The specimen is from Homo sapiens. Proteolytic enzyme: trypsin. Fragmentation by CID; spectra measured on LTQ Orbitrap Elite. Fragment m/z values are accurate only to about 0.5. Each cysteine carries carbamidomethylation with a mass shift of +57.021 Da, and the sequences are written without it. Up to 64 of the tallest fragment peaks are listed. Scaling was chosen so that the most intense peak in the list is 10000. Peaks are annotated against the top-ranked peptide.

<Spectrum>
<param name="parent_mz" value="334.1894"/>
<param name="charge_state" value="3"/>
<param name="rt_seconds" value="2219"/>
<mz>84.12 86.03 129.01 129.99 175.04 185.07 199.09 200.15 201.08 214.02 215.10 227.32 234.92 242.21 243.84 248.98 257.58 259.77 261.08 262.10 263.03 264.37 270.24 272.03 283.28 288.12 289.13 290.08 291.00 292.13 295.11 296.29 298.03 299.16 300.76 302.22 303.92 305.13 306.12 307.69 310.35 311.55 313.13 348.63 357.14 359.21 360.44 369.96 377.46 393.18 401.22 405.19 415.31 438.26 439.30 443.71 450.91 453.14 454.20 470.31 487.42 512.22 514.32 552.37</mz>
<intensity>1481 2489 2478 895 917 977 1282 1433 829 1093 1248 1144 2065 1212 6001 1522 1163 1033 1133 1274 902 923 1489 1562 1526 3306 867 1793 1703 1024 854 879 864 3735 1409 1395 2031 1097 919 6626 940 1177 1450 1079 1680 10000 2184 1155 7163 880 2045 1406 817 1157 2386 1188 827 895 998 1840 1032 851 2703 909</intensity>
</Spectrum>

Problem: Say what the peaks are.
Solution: 86.03 -> L/I immonium; 175.04 -> y1; 243.84 -> y4(2+) or a2; 257.58 -> b4(2+); 272.03 -> b2; 288.12 -> y2; 300.76 -> y5(2+); 359.21 -> y3; 401.22 -> b3; 514.32 -> b4

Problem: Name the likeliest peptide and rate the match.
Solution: DRELQALR, confident, 99%

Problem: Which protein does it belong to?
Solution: Kinesin-like protein KIF1C (KIF1C, O43896), residues 855 to 862.

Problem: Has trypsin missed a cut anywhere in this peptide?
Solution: 1, C-terminal to R2.